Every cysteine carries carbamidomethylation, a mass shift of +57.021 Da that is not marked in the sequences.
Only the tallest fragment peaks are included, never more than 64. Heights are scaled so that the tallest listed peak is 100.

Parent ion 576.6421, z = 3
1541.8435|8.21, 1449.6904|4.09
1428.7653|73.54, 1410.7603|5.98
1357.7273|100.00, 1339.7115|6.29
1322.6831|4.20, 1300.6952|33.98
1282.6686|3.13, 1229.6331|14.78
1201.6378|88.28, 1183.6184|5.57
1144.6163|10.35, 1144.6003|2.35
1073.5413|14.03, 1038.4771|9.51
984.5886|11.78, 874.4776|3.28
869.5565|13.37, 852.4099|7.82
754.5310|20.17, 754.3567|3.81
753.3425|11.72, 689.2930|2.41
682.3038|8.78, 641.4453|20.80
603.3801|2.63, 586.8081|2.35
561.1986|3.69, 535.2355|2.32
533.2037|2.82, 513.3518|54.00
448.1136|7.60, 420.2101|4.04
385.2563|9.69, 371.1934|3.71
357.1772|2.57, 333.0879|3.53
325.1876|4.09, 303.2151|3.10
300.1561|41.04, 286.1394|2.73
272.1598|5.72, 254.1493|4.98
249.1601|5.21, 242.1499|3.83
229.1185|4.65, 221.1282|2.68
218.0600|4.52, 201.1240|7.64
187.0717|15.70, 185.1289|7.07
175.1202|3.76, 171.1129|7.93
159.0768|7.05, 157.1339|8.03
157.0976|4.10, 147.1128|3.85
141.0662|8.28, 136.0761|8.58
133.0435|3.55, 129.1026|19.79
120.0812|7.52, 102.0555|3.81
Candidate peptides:
* ADLAGVGCDDIKPLRK [high]
Modifications: only the fixed ones; Elemental formula: C73H126N22O24S; Theoretical neutral mass: 1726.9036 Da; Mass error: +0.5 ppm; Intensity explained: 77%; Bonds covered: 13 of 15; Protein's organism: Trypanosoma brucei; Measured neutral mass: 1726.904 Da
Annotation: y1 at 147.1128, y2 at 303.2151, y4 at 513.3518, y5 at 641.4453, y6 at 754.5310, y7 at 869.5565, y8 at 984.5886, y9 at 1144.6163, y10 at 1201.6378, y11 at 1300.6952, y12 at 1357.7273, y13 at 1428.7653, y14 at 1541.8435, b2 at 187.0717, b3 at 300.1561, b4 at 371.1934, y1-H2O at 129.1026, y10-H2O at 1183.6184, y12-H2O at 1339.7115, y13-H2O at 1410.7603, a2 at 159.0768, a3 at 272.1598, int(GV) at 157.0976, int(LA-CO) at 157.1339, int(LA) at 185.1289, int(DL-CO) at 201.1240, int(GC) at 218.0600, int(DL) at 229.1185, int(LAG) at 242.1499, int(GCD) at 333.0879, int(DLAG) at 357.1772, int(GCDD) at 448.1136, immonium C(cam) at 133.0435

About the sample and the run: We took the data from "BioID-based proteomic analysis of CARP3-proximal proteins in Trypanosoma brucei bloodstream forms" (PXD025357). Source organism: Trypanosoma brucei. Sample details: material: cells; time: bloodstream form. The peptides result from digestion with trypsin. Data acquired on Q Exactive. Peaks come from MaxQuant's processed lists, in which most multiply charged fragments are given as 1+.